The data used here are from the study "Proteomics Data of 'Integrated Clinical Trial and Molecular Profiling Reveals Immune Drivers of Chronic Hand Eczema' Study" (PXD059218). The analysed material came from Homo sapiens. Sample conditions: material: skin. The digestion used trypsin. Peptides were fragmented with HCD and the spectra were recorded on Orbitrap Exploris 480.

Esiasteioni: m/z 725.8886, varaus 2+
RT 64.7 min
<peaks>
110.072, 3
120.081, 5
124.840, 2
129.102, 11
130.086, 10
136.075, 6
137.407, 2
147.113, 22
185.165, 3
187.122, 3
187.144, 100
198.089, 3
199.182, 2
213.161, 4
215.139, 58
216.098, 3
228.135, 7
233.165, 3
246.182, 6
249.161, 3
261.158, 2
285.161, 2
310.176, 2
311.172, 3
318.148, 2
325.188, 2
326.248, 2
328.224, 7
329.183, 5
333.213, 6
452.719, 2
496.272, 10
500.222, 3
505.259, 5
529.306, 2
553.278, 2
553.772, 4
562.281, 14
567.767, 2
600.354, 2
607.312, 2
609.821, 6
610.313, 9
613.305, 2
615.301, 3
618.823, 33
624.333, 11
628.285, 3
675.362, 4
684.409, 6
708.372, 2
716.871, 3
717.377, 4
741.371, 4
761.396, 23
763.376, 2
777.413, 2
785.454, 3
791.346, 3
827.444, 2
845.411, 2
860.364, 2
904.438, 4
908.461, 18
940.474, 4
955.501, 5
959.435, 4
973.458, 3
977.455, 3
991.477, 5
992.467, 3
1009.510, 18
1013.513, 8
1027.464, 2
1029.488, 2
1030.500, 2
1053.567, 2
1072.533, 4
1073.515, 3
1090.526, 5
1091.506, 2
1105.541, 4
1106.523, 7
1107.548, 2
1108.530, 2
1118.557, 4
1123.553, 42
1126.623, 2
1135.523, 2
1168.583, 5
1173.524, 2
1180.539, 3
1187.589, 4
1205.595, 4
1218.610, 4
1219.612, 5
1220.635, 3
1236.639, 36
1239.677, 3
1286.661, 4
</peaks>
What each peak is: {"a2": 187.144, "b2": 215.139, "y9": 1123.553, "y10": 1236.639, "y10++": 618.823, "y6": 761.396, "y1": 147.113, "y8": 1009.510, "y7": 908.461, "y9++": 562.281, "y5": 624.333, "y1-H2O": 129.102, "y1-NH3": 130.086, "y4": 496.272, "y10-NH3++": 610.313, "internal-IN": 228.135, "y9-NH3": 1106.523, "b3": 328.224, "y2": 246.182, "y10-H2O++": 609.821, "y3": 333.213, "immonium Y": 136.075, "y8++": 505.259, "y10-NH3": 1219.612, "internal-INT": 329.183, "b8": 955.501, "immonium F": 120.081, "b10-H2O": 1187.589, "y9-H2O": 1105.541, "y9-NH3++": 553.772, "y11++": 675.362, "precursor-NH3++": 717.377, "b10": 1205.595, "b9": 1118.557, "b11-H2O": 1286.661, "internal-NT": 216.098, "immonium H": 110.072, "internal-INT-H2O": 311.172, "internal-NTFH": 500.222, "internal-NT-H2O": 198.089, "y5-NH3": 607.312, "y9-H2O++": 553.278, "b7": 827.444}
Rank 1: TIINTFHQYSVK, probability 99%
PTMs: none; Calculated mass: 1449.7616 Da; Precursor mass error: +0.7 ppm; Matched intensity: 77%; Bond coverage: 11 of 11; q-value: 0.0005; Species: Homo sapiens; Measured neutral mass: 1449.763 Da; Specificity: one end was not made by the enzyme; Residues whose order the peaks leave open: none